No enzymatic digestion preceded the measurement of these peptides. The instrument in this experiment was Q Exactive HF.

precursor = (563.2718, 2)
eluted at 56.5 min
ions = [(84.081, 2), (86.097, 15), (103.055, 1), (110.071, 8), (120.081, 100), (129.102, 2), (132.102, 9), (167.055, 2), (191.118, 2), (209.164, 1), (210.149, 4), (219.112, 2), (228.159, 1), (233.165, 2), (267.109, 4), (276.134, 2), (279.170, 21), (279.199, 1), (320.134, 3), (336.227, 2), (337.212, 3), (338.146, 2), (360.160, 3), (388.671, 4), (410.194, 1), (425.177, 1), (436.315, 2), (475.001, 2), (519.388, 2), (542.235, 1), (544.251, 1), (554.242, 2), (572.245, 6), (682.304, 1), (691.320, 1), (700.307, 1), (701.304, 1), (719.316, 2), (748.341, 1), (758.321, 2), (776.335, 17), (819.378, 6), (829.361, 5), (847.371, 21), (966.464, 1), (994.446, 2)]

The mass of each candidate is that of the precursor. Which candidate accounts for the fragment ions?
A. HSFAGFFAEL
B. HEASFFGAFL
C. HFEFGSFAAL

Answer: B, HEASFFGAFL.

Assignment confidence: 0.99
Peak identities: 86.097 = Imm-L/I; 110.071 = Imm-H; 120.081 = Imm-F; 132.102 = y1; 191.118 = internal AF-28; 219.112 = internal AF; 267.109 = b2; 276.134 = internal FGA; 279.170 = y2; 320.134 = b3-18; 338.146 = b3; 360.160 = b6^2; 388.671 = b7^2; 425.177 = b4; 544.251 = a5; 572.245 = b5; 691.320 = a6; 701.304 = b6-18; 719.316 = b6; 748.341 = a7; 758.321 = b7-18; 776.335 = b7; 819.378 = a8; 829.361 = b8-18; 847.371 = b8; 994.446 = b9